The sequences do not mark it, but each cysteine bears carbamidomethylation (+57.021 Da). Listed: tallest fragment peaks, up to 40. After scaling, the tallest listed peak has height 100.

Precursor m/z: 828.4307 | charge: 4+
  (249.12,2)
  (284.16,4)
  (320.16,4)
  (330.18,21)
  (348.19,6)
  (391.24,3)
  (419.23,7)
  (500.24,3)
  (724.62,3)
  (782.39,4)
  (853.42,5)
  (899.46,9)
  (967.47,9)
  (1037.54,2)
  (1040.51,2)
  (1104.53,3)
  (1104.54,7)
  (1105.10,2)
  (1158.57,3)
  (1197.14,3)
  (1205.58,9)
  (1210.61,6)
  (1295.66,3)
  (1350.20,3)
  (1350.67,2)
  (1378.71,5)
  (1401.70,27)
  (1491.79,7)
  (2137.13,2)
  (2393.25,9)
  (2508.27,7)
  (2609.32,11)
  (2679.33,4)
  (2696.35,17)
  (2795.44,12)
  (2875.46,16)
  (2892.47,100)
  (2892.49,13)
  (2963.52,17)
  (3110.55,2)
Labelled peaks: 782.39 [y6]; 853.42 [y7 +A]; 967.47 [y8 +N]; 1104.53 [y9 +H]; 1205.58 [y10 +T]; 1401.70 [y12 +PV]; 2137.13 [y18]; 2393.25 [y21 +GQA]; 1197.14 [y21(2+)]; 2508.27 [y22 +D]; 2609.32 [y23 +T]; 2696.35 [y24 +S]; 899.46 [y24(3+)]; 2795.44 [y25 +V]; 2963.52 [y27 +AP]; 3110.55 [y28 +F]; 1037.54 [y28(3+)]; 348.19 [b3 +VTF]; 419.23 [b4 +A]; 2892.47 [b27]; 2679.33 [y24-NH3]; 330.18 [b3-H2O]; 2875.46 [b27-NH3]; 391.24 [a4]; 249.12 [internal TF]; 284.16 [internal PVS]; 320.16 [internal TFA]; 500.24 [internal PVSTD]
Peptide call: VTFAPVSTDGQAQRPLQLPVTHNAYAELMR
Probability: 99%
Molecular formula: C146H232N42O44S
Calculated mass: 3309.6928 Da
Cleavages seen: 16 of 29
Taxon: Danio rerio
Observed mass: 3309.694 Da
Residues the ladder does not order: V1-T2, G10-A12, Q13-L18, P19-V20, Y25-E27, L28-R30

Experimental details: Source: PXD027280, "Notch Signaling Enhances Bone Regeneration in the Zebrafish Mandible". Material from Danio rerio was analysed. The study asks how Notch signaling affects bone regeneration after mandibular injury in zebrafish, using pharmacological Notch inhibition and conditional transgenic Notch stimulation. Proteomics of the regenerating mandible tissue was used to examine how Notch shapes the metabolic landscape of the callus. Conditions of this sample: material: regenerating mandible tissue. Enzyme used for proteolysis: trypsin. Run on Q Exactive HF. The peak lists were processed by MaxQuant, which moves fragments of known charge to their 1+ m/z.